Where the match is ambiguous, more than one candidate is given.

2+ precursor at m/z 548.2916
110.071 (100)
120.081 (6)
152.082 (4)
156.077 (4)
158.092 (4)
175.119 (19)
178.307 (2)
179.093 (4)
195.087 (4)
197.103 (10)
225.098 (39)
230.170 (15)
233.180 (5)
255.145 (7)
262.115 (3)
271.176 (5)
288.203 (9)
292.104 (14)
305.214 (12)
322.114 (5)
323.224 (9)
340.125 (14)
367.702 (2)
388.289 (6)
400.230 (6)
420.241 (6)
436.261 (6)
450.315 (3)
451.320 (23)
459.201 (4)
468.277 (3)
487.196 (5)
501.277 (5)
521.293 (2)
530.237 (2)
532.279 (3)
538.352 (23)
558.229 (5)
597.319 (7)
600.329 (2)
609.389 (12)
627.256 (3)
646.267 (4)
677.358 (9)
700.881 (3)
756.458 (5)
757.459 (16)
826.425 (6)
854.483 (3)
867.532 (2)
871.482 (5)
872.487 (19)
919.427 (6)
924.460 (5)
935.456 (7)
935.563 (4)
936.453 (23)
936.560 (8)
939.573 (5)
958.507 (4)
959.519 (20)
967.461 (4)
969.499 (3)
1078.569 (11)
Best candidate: HSDFASK(tmtpro) (confidence 99%)
Modified residues: a TMTpro tag on K7
Chemical formula: C42[13C]7H75N11[15N]2O15
Theoretical neutral mass: 1094.5681 Da
Precursor error: +0.5 ppm
Source protein: Vitamin D-binding protein (Gc, P21614)
Position in protein: 445-451
Organism: Mus musculus
Neutral mass: 1094.569 Da
Order taken from the database: H1-S2
Interpreted peaks: imm H at 110.071; imm F at 120.081; a2+ at 197.103; b2+ at 225.098; cleaved tag at 305.214; b3-H2O+ at 322.114; b3+ at 340.125; y1+ at 451.320; a4+ at 459.201; b4+ at 487.196; a5+ at 530.237; y2+ at 538.352; b5+ at 558.229; y3+ at 609.389; b6-H2O+ at 627.256; y4+ at 756.458; y5+ at 871.482

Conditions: The material is from Mus musculus. The sample: strain: C57BL/6J; genotype: wild type; mixed in run: ages 6, 15, 24 and 30 months. Enzymatic digestion was performed using trypsin. Data were collected on Orbitrap Fusion Lumos.